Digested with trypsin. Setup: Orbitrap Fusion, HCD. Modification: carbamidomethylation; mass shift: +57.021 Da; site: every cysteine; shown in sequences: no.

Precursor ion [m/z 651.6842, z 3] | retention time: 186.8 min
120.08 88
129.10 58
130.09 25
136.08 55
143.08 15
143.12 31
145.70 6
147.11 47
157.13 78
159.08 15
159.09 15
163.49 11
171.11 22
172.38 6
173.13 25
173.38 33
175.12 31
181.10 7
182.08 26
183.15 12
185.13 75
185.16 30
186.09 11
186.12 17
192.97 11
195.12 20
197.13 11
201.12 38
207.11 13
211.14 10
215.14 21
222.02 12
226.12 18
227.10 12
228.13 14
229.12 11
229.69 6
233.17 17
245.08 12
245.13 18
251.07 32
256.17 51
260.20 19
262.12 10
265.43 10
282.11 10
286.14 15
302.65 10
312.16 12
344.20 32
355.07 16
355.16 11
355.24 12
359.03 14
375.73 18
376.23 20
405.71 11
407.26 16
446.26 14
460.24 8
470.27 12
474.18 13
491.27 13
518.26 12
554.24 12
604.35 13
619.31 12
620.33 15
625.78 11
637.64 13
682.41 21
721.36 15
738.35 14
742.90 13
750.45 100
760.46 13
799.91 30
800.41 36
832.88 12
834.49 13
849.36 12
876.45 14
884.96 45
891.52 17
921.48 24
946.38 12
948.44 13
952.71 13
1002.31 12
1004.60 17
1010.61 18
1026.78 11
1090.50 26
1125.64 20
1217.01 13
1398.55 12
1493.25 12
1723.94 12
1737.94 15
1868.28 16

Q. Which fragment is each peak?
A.
- 147.11: y1 +K
- 260.20: y2 +I
- 407.26: y3 +F
- 750.45: y6 +PFV
- 375.73: y6(2+)
- 1010.61: y8 +FI
- 1125.64: y9 +D
- 799.91: y13(2+)
- 884.96: y15(2+) +AV
- 185.13: b2 +LA
- 256.17: b3 +A
- 355.24: b4 +V
- 470.27: b5 +D
- 1090.50: b10
- 129.10: y1-18
- 130.09: y1-17
- 876.45: y15-17(2+)
- 157.13: a2
- 286.14: AVD internal
- 344.20: PFV internal
- 474.18: DDDK internal
- 491.27: PFVF internal
- 604.35: PFVFI internal
- 120.08: imm F
- 800.41: y13(2+) isotope

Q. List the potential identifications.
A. LAAVDDDKDFIPFVFIK, probability 0.99

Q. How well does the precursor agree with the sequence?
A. A theoretical m/z of 651.6838 puts the error at +0.6 ppm.

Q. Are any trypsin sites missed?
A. 1 (after K8).

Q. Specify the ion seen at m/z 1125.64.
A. The peak at m/z 1125.64 is y9: the last 9 residues (DFIPFVFIK), charge 1+.

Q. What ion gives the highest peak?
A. The peak at m/z 750.45 is assigned to y6, which represents the last 6 residues (PFVFIK), charge 1+.